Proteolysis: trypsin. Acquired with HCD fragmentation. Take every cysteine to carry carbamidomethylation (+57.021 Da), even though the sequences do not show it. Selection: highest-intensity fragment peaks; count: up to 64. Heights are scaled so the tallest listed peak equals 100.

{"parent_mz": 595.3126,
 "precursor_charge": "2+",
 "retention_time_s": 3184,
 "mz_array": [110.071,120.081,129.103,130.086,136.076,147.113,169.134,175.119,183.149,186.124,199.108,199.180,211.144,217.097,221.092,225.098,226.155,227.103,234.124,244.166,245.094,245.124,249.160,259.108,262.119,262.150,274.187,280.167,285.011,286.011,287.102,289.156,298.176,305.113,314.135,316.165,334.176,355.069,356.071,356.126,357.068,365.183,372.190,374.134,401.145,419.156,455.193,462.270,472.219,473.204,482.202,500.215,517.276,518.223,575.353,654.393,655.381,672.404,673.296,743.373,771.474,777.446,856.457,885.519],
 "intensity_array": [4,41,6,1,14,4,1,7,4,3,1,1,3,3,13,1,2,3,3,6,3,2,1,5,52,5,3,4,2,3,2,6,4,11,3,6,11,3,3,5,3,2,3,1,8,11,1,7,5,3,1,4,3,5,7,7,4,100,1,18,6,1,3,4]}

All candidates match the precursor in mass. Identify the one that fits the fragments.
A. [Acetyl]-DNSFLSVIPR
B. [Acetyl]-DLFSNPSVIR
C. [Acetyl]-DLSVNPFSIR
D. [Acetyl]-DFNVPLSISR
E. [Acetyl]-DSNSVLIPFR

D

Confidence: confident, 99%
Matched peaks:
ion	m/z
y1	175.119
y2	262.150
y4	462.270
y5	575.353
y6	672.404
y7	771.474
y8	885.519
b2	305.113
b3	419.156
b4	518.223
y2-17	245.124
y6-18	654.393
y6-17	655.381
b2-18	287.102
b3-18	401.145
b4-18	500.215
int. PL-28	183.149
int. PL	211.144
int. FN-28	234.124
int. FN	262.119
int. PLS-18	280.167
int. PLS	298.176
Imm-F	120.081